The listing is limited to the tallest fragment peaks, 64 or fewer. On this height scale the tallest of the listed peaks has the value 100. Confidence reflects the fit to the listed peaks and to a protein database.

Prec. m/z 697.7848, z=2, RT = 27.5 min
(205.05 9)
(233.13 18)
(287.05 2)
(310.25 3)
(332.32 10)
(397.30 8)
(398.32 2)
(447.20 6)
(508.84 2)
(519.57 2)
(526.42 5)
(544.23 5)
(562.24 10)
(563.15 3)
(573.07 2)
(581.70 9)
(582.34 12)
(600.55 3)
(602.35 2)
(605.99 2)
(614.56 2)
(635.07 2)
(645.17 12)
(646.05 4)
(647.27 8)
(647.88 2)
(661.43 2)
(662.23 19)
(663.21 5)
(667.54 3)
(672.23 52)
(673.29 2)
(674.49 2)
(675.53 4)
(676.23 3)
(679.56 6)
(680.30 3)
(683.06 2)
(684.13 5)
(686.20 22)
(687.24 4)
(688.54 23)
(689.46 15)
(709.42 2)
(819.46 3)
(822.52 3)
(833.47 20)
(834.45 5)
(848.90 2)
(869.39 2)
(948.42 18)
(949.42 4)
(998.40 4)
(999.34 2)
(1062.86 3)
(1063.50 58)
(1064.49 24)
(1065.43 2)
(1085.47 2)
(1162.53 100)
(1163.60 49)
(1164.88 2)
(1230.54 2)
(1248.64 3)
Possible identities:
* TMVDDFC[Carbamidomethyl]ESYK, probability 99%
Formula: C59H87N13O22S2 | Calculated monoisotopic mass: 1393.5530 Da | Precursor error: +1.5 ppm | Intensity explained: 70% | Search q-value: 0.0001
Fragment matches:
(205.05 9) "a2+"
(233.13 18) "b2+"
(287.05 2) "n/a"
(310.25 3) "y2+"
(332.32 10) "b3+"
(397.30 8) "y3+"
(398.32 2) "y3+ M+1"
(447.20 6) "b4+"
(508.84 2) "n/a"
(519.57 2) "n/a"
(526.42 5) "y4+"
(544.23 5) "b5-H2O+"
(562.24 10) "b5+"
(563.15 3) "b5+ M+1"
(573.07 2) "n/a"
(581.70 9) "y9++"
(582.34 12) "n/a"
(600.55 3) "n/a"
(602.35 2) "n/a"
(605.99 2) "n/a"
(614.56 2) "n/a"
(635.07 2) "n/a"
(645.17 12) "n/a"
(646.05 4) "n/a"
(647.27 8) "y10++"
(647.88 2) "n/a"
(661.43 2) "n/a"
(662.23 19) "n/a"
(663.21 5) "n/a"
(667.54 3) "n/a"
(672.23 52) "n/a"
(673.29 2) "n/a"
(674.49 2) "n/a"
(675.53 4) "n/a"
(676.23 3) "n/a"
(679.56 6) "n/a"
(680.30 3) "n/a"
(683.06 2) "n/a"
(684.13 5) "n/a"
(686.20 22) "y5+"
(687.24 4) "y5+ M+1"
(688.54 23) "precursor-H2O++"
(689.46 15) "n/a"
(709.42 2) "b6+"
(819.46 3) "n/a"
(822.52 3) "n/a"
(833.47 20) "y6+"
(834.45 5) "y6+ M+1"
(848.90 2) "n/a"
(869.39 2) "b7+"
(948.42 18) "y7+"
(949.42 4) "y7+ M+1"
(998.40 4) "b8+"
(999.34 2) "b8+ M+1"
(1062.86 3) "n/a"
(1063.50 58) "y8+"
(1064.49 24) "y8+ M+1"
(1065.43 2) "n/a"
(1085.47 2) "b9+"
(1162.53 100) "y9+"
(1163.60 49) "y9+ M+1"
(1164.88 2) "n/a"
(1230.54 2) "b10-H2O+"
(1248.64 3) "b10+"

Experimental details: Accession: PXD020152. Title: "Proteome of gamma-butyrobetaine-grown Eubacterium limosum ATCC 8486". Organism: Eubacterium limosum. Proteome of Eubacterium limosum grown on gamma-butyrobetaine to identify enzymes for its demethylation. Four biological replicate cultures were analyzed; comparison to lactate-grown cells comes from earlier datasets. Experimental condition: strain: ATCC 8486; genome: CP019962.1; material: cells; treatment: gamma-butyrobetaine as growth substrate; dose: 50 mM; medium: defined anaerobic low salt medium. Digestion was done with trypsin. Data acquired on Orbitrap Fusion. MS2 resolution: low (0.5 m/z tolerance).